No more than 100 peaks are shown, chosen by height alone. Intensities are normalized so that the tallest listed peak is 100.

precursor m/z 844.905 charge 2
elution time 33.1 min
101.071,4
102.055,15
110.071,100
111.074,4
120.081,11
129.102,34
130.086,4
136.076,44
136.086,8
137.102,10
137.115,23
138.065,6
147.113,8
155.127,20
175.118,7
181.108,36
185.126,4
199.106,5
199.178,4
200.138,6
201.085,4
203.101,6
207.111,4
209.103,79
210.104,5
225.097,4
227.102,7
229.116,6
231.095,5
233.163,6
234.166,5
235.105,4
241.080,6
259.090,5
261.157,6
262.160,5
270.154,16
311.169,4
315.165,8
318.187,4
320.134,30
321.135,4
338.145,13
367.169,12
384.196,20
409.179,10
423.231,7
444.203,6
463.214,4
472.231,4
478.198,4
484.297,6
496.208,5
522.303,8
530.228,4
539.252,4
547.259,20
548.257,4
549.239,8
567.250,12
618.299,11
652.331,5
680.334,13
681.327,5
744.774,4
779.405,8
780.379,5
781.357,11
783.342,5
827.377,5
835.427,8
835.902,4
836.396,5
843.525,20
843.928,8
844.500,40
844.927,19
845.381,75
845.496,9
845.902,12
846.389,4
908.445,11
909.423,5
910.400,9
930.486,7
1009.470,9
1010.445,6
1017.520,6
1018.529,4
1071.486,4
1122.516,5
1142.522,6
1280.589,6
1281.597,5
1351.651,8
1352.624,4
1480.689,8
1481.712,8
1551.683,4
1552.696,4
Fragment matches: 102.055 (E immonium), 110.071 (H immonium), 111.074 (H immonium 13C), 136.076 (Y immonium), 137.115 (y1-H2O+), 155.127 (y1+), 181.108 (a2+), 185.126 (internal-AI), 201.085 (internal-AE), 207.111 (internal-YA-CO), 209.103 (b2+), 210.104 (b2+ 13C), 229.116 (internal-VE), 235.105 (internal-YA), 270.154 (y2+), 320.134 (b3-H2O+), 321.135 (b3-H2O+ 13C), 338.145 (b3+), 367.169 (y3-NH3+), 384.196 (y3+), 409.179 (b4+), 463.214 (internal-VEYA), 478.198 (b5-H2O+), 496.208 (b5+), 530.228 (y4-NH3+), 539.252 (a6+), 547.259 (y4+), 549.239 (b6-H2O+), 567.250 (b6+), 618.299 (y5+), 680.334 (b7+), 779.405 (b8+), 781.357 (y6+), 835.902 (p-H2O++), 836.396 (p-NH3++), 908.445 (b9+), 910.400 (y7+), 1009.470 (y8+), 1351.651 (y12+), 1480.689 (y13+)
Matches:
* HAEASAIVEYAYNDK(+8) - near certain, 99%
Modifications: a heavy SILAC label on K15 | Elemental formula: C68[13C]6H109N17[15N]2O26 | Share of listed intensity explained: 54% | Bond coverage: 13 of 14 | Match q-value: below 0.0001 | From protein: Pumilio homolog 3 (PUM3, Q15397) | Protein's organism: Homo sapiens | Observed mass: 1687.795 Da | Residues whose order the peaks leave open: H1-A2

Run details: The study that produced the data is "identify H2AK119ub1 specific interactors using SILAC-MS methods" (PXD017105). The sample analysed here came from Homo sapiens. Sample details: strain: HEK293T; material: nuclear extract pull-down; extract: mononucleosome pull-down, in-gel digest; bait: H2AK119ub1 mononucleosome and unmodified H2A mononucleosome mixed. Enzymatic digestion was performed using trypsin. Fragmentation: HCD; instrument: Q Exactive.